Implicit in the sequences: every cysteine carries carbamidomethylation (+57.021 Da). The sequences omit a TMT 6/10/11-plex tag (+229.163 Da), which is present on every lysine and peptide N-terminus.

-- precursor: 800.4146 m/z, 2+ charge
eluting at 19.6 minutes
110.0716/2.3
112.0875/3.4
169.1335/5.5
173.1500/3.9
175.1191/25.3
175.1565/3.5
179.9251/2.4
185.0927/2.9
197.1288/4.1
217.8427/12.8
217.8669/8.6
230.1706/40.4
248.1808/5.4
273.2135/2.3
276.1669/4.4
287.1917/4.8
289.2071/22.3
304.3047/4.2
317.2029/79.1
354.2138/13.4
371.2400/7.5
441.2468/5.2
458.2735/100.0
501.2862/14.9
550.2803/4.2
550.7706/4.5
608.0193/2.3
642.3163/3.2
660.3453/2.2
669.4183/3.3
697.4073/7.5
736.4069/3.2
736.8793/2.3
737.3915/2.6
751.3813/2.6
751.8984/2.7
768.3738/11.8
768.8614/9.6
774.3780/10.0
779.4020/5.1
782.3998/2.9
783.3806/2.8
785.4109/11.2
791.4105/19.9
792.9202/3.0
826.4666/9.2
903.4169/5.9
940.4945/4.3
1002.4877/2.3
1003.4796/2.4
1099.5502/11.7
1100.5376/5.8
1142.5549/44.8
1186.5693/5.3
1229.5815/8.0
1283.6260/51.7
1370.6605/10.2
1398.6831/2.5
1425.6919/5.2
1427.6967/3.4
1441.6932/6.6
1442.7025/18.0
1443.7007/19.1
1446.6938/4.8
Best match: SPSPVENSDSPVR (0.99)
Molecular formula: C64[13C]4H111N18[15N]O25 | Calculated monoisotopic mass: 1598.8103 Da | Precursor mass error: +2.7 ppm | Order not shown by the fragments: S8-D9, P11-V12
Identified fragments: 175.12 y1 +R, 371.24 y3 +PV, 458.27 y4 +S, 774.38 y7 +NSD, 903.42 y8 +E, 1002.49 y9 +V, 1099.55 y10 +P, 550.28 y10(2+), 1186.57 y11 +S, 1283.63 y12 +P, 642.32 y12(2+), 317.20 b1 +S, 501.29 b3 +PS, 697.41 b5 +PV, 940.49 b7 +EN, 1142.55 b9 +SD, 1229.58 b10 +S, 1425.69 b12 +PV, 354.21 y3-17, 441.25 y4-17, 289.21 a1, 669.42 a5, 791.41 p-18(2+), 169.13 int PV-28, 185.09 int PS, 197.13 int PV, 112.09 immonium R-17, 230.17 intact tag

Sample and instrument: The sample under study is from Rattus norvegicus. The sample: material: adenohypophysis; multiplexed conditions: negative control and GnRH (gonadorelin) treated. Digest: trypsin. The measurements used Q Exactive HF as the mass spectrometer and HCD for fragmentation.